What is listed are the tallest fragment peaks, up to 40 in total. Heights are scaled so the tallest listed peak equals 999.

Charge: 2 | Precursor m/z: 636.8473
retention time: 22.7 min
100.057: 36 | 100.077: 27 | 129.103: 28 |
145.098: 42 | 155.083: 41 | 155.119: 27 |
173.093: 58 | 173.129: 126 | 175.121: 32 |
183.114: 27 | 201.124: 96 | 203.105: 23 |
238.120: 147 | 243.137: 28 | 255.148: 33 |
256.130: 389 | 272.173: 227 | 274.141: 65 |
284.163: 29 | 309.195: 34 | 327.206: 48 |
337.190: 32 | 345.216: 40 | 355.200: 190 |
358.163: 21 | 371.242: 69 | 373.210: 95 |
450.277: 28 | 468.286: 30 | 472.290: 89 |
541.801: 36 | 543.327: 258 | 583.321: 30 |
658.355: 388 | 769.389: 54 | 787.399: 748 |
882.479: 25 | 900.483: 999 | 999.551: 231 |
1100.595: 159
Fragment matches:
mz,ion
145.098,a2
155.083,b2-18
173.093,b2
173.129,TV-28 internal
175.121,y1
183.114,TV-18 internal
201.124,TV internal
203.105,TT internal
243.137,LE internal
255.148,y2-17
256.130,b3-18
272.173,y2
274.141,b3
345.216,a4
355.200,b4-18
358.163,LED internal
371.242,y3
373.210,b4
468.286,b5-18
472.290,y4
541.801,y10-18^2
543.327,y5
658.355,y6
769.389,y7-18
787.399,y7
882.479,y8-18
900.483,y8
999.551,y9
1100.595,y10
First choice: ATTVLEDATVPR [secure, 99%]
Mods: none
Theoretical neutral mass: 1271.6721 Da
Backbone bonds with an ion: 10 of 11
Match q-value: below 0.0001
From protein: Glycolate oxidase, subunit GlcD (glcD, Q726S9)
Observed mass: 1271.680 Da
Order not fixed by the main ion series: A1-T2

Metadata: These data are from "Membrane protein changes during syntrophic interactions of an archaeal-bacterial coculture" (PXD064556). Organisms in this study: Nitratidesulfovibrio vulgaris str. Hildenborough and Methanococcus maripaludis S2. Experimental condition: material: whole cells; medium: CCMA medium, anaerobic, 37 °C; time: stationary phase. Cleavage enzyme: trypsin. Mass spectrometer Orbitrap Exploris 480, fragmentation HCD.